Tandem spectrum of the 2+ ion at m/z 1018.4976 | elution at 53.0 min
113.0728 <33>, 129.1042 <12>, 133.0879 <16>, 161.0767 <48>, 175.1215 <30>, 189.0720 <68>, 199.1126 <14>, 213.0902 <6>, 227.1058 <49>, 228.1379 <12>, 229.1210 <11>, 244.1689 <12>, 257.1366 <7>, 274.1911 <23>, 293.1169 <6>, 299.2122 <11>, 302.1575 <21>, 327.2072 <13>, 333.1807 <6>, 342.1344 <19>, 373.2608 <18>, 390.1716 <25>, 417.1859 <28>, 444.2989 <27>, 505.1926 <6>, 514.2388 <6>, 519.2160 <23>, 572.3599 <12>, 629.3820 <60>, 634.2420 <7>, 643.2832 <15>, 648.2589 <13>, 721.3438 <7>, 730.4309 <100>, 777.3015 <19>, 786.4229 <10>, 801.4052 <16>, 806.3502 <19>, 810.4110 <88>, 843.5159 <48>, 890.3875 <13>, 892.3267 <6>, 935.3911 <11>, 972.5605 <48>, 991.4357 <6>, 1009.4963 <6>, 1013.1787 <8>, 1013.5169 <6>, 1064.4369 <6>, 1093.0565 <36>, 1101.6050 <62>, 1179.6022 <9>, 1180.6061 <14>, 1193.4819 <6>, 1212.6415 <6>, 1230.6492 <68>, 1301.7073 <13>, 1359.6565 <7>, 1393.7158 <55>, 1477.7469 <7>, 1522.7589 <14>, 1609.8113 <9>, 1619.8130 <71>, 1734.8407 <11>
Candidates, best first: {"GMLDPEYEEEITGQAVVR": "99%"}
Molecular formula: C87H138N22O32S | Bond coverage: 16 of 17 | From protein: Translation initiation factor IF-2 (infB, A0A5F0MBC6) | Protein positions: 700-717 | Protein's organism: Carnobacterium divergens | Neutral mass: 2034.981 Da | Order taken from the database: G1-M2
Annotated peaks: a2 at 161.0767 | y1 at 175.1215 | b2 at 189.0720 | internal-PE-CO at 199.1126 | internal-DP at 213.0902 | internal-PE at 227.1058 | internal-LD at 229.1210 | y2 at 274.1911 | internal-EY at 293.1169 | b3 at 302.1575 | internal-DPE at 342.1344 | y3 at 373.2608 | internal-PEY at 390.1716 | b4 at 417.1859 | y4 at 444.2989 | b5 at 514.2388 | internal-PEYE at 519.2160 | y5 at 572.3599 | y6 at 629.3820 | b6 at 643.2832 | internal-PEYEE at 648.2589 | y7 at 730.4309 | internal-PEYEEE at 777.3015 | y14-H2O²⁺ at 801.4052 | b7 at 806.3502 | y14²⁺ at 810.4110 | y8 at 843.5159 | b8 at 935.3911 | y9 at 972.5605 | prec-H2O²⁺ at 1009.4963 | b9 at 1064.4369 | y10 at 1101.6050 | b10 at 1193.4819 | y11-H2O at 1212.6415 | y11 at 1230.6492 | y12 at 1393.7158 | y13 at 1522.7589 | y14 at 1619.8130 | y15 at 1734.8407

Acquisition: Experimental condition: material: bacterial cells; medium: meat simulation medium; time: exponential growth phase. Proteolysis: trypsin. Run on Q Exactive HF-X, fragmented with HCD.